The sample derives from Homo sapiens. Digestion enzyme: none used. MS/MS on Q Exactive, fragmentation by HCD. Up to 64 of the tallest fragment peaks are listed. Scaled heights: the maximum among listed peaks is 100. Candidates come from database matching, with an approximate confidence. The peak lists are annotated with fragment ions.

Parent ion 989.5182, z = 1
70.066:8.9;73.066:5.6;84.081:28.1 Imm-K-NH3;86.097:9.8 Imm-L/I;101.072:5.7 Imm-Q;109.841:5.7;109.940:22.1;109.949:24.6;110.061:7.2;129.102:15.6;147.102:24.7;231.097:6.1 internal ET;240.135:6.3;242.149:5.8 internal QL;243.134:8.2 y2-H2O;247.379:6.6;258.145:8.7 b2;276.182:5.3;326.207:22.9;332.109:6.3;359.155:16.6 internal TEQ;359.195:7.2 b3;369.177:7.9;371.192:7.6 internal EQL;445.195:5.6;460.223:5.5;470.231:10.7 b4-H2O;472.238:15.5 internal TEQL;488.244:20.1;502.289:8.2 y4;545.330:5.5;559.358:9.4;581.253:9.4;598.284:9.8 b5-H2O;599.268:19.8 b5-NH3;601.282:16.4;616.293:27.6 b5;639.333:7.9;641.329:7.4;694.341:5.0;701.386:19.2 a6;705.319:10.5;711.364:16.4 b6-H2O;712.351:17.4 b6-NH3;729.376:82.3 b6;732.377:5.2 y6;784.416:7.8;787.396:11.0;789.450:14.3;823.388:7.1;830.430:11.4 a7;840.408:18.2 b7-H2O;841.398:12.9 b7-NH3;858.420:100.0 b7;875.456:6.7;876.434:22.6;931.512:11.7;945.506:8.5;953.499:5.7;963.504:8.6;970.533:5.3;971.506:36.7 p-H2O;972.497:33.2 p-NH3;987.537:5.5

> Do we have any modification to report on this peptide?
None.

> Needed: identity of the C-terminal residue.
L/I (leucine or isoleucine).

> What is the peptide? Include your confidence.
KETEQLEI
Estimated probability: 99%
Other candidates: none

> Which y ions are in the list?
y4 and y6.

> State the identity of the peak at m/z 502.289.
The peak at m/z 502.289 is assigned to y4, which represents the last 4 residues (QLEI), charge 1+.

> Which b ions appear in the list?
b2, b3, b5, b6 and b7.

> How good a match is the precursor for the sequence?
The mass error is +3.3 ppm, as the calculated m/z is 989.5150.